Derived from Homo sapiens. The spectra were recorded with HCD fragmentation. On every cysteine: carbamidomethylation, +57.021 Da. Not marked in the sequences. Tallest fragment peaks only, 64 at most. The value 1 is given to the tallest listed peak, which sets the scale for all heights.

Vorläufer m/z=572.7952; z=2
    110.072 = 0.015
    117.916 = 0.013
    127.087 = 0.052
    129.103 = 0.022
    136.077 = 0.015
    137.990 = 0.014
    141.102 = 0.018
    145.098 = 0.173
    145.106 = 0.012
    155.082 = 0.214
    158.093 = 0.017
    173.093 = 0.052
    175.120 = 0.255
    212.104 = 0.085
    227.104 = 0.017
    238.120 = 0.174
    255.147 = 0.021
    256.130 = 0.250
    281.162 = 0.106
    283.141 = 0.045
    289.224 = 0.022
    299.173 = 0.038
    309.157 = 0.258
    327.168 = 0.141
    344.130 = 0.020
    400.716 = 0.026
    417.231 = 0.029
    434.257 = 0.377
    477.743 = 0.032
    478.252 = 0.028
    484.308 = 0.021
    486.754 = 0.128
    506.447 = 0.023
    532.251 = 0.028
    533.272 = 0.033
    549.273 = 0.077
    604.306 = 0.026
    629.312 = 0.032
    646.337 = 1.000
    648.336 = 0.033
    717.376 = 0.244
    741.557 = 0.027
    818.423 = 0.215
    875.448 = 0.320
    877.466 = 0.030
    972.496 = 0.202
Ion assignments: y1 +R = 175.120 | y3 +MK = 434.257 | y5 +PD = 646.337 | y6 +A = 717.376 | y7 +T = 818.423 | y8 +G = 875.448 | y9 +P = 972.496 | y9++ = 486.754 | b2 +TA = 173.093 | b4 +PG = 327.168 | y1-NH3 = 158.093 | y3-NH3 = 417.231 | y5-NH3 = 629.312 | y9-H2O++ = 477.743 | b2-H2O = 155.082 | b4-H2O = 309.157 | a2 = 145.098 | a4 = 299.173 | internal PGT-H2O = 238.120 | internal PGT = 256.130 | internal PDM = 344.130
Leading candidate: TAPGTAPDMKR
Reliability: near certain
Next best: none in contention
Modifications: none; Formula: C47H81N15O16S; Explained intensity: 84%; Bonds covered: 7 of 10; Organism: Homo sapiens; Precursor neutral mass: 1143.576 Da